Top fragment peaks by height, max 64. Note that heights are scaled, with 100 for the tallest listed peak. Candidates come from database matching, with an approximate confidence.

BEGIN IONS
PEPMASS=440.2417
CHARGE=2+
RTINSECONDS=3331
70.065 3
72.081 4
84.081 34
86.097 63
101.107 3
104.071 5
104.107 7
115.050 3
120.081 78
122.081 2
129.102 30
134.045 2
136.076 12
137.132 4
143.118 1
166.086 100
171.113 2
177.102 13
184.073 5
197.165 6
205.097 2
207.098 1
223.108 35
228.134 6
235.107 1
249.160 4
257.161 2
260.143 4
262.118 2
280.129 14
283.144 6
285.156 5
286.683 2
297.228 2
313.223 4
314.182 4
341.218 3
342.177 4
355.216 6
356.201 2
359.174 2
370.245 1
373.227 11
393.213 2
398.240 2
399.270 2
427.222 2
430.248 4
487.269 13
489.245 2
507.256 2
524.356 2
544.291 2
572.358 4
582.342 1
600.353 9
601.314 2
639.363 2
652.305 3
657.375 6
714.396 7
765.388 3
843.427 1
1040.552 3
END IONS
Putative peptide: KMIGGIGGF (high)
Molecular formula: C40H66N10O10S
Calculated mass: 878.4684 Da
Precursor error: +0.5 ppm
Bonds covered: 7 of 8
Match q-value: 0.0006
Measured neutral mass: 878.469 Da
Ions assigned: {"166.086": "y1", "223.108": "y2", "280.129": "y3", "393.213": "y4", "507.256": "y6", "260.143": "b2", "373.227": "b3", "430.248": "b4", "487.269": "b5", "600.353": "b6", "657.375": "b7", "714.396": "b8", "205.097": "y2-H2O", "262.118": "y3-H2O", "355.216": "b3-H2O", "356.201": "b3-NH3", "582.342": "b6-H2O", "639.363": "b7-H2O", "101.107": "a1", "572.358": "a6", "115.050": "int(GG)", "143.118": "int(IG-CO)", "171.113": "int(IG)", "228.134": "int(IGG)", "285.156": "int(GGIG)", "341.218": "int(IGGI)", "359.174": "int(MIGG)", "84.081": "imm K-NH3", "86.097": "imm L/I", "120.081": "imm F"}

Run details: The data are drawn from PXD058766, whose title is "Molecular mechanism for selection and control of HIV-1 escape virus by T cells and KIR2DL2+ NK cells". Organisms in this study: Homo sapiens and Human immunodeficiency virus 1. Recorded for this sample: strain: CD4.221-C*12:02; material: B lymphoblastoid cells; treatment: HIV-1 NL4-3 PolV472A infection; genotype: virus Pol V472A mutant; time: 3 days post infection; extract: HLA class I peptides (W6/32 immunoprecipitation); fraction: odd fraction pool. Digestion enzyme: none used. The mass spectrometer used for acquisition was Q Exactive HF.